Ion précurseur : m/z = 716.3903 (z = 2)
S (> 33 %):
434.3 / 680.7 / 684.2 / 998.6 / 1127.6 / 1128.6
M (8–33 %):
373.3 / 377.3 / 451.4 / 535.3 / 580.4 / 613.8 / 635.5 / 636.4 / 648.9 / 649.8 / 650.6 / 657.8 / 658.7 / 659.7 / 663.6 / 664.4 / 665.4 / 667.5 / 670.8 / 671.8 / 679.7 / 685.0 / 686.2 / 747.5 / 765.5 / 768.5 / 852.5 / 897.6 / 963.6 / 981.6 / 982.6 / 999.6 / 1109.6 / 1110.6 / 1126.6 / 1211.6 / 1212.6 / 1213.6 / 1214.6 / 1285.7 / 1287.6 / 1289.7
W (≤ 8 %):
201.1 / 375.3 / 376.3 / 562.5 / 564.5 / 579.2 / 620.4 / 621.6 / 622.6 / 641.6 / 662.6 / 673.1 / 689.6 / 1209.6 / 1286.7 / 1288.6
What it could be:
- [iTRAQ8plex]-ETETSEK[iTRAQ8plex], probability 0.99
Intensity explained: 32% | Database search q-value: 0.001 | Protein: Cyclin-dependent kinase 12 (Cdk12, Q3MJK5) | Location: 514-520 | Precursor neutral mass: 1430.766 Da
Marked peaks: 434.3 -> b1, 451.4 -> y1, 535.3 -> b2, 562.5 -> y2-H2O, 580.4 -> y2, 636.4 -> a3, 664.4 -> b3, 665.4 -> b3 isotope, 667.5 -> y3, 747.5 -> b4-H2O, 765.5 -> b4, 768.5 -> y4, 852.5 -> b5, 897.6 -> y5, 963.6 -> b6-H2O, 981.6 -> b6, 982.6 -> b6 isotope, 998.6 -> y6, 999.6 -> y6 isotope

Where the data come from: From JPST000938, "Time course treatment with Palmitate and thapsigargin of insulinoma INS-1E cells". Sample species: Rattus rattus. Digested with trypsin. Fragmentation was carried out by CID, with LTQ Orbitrap Velos as the instrument. Expect fragment mass errors of up to 0.5 m/z.